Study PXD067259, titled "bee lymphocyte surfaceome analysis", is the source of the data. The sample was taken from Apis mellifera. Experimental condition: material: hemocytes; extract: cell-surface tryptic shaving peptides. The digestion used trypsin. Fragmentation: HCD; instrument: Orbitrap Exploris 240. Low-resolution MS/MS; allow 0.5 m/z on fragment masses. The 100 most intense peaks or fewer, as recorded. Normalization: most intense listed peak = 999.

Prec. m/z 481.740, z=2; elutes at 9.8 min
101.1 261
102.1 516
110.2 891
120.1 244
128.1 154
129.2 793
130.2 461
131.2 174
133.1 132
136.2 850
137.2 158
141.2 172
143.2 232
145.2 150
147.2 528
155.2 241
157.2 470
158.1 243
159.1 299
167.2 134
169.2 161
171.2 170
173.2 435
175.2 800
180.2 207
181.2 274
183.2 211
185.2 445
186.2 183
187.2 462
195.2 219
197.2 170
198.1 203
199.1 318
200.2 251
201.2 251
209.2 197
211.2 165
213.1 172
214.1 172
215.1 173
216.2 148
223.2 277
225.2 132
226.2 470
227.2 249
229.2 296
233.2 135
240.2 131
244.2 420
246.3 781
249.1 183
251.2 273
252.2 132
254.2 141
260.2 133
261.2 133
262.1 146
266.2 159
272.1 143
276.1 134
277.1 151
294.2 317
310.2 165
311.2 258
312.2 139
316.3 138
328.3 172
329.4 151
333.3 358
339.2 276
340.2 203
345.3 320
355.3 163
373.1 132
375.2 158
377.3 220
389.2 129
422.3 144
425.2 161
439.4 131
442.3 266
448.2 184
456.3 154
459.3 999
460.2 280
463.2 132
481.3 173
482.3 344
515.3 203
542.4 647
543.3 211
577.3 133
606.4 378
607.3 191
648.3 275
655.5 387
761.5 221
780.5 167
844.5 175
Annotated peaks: 175.2 is y1 +R | 246.3 is y2 +A | 345.3 is y3 +V | 459.3 is y4 +N | 606.4 is y5 +M(+15.99) | 244.2 is b2 +EN | 157.2 is y1-H2O | 229.2 is y2-NH3 | 328.3 is y3-NH3 | 442.3 is y4-NH3 | 226.2 is b2-H2O | 339.2 is b3-H2O | 102.1 is a1 | 460.2 is y4 iso1 | 607.3 is y5 iso1
First choice: ENLM(+15.99)NVAR 0.99
Theoretical neutral mass: 961.4651 Da
Backbone bonds with an ion: 6 of 7
Measured neutral mass: 961.465 Da
Order taken from the database: E1-N2